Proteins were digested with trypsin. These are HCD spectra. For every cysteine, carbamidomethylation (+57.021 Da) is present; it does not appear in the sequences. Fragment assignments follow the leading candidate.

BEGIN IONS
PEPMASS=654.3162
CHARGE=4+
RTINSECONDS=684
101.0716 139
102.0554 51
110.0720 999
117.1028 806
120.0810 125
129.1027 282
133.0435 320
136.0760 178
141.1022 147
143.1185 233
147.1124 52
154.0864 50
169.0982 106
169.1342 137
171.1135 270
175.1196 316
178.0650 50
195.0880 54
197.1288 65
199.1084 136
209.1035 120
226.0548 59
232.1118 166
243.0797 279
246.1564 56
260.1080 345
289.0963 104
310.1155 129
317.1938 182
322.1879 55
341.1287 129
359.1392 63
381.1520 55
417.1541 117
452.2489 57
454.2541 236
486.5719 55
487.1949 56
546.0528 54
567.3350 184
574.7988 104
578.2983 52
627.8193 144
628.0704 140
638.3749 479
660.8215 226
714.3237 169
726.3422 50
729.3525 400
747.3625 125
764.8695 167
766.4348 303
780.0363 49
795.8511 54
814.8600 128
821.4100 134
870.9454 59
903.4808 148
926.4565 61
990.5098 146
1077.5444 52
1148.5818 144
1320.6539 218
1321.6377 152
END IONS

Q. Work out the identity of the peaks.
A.
101.0716: immonium Q
110.0720: immonium H
133.0435: immonium C(cam)
171.1135: int(PT-28)
175.1196: y1
195.0880: int(HG)
199.1084: int(PT)
209.1035: int(AH)
232.1118: a2
246.1564: y2
260.1080: b2
289.0963: int(CQ)
310.1155: int(HGD)
317.1938: y3
322.1879: int(LAH)
341.1287: int(CPT-18)
359.1392: int(CPT)
381.1520: int(AHGD)
417.1541: int(CQQ)
452.2489: y8^2
454.2541: y4
486.5719: y14^3
487.1949: int(PTCQ)
567.3350: y5
574.7988: y11^2
638.3749: y6
660.8215: y13^2
714.3237: int(PTCQQV)
729.3525: y14^2
764.8695: y15^2
766.4348: y7
821.4100: y16^2
870.9454: y17^2
903.4808: y8
926.4565: y18-17^2
990.5098: y9
1077.5444: y10
1148.5818: y11
1320.6539: y13

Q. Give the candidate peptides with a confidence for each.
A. VCPTCQQVLAHGDASSHQALHAAR
Estimated confidence: 0.99

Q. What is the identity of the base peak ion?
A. Identity of m/z 110.0720: immonium H - the immonium ion of histidine.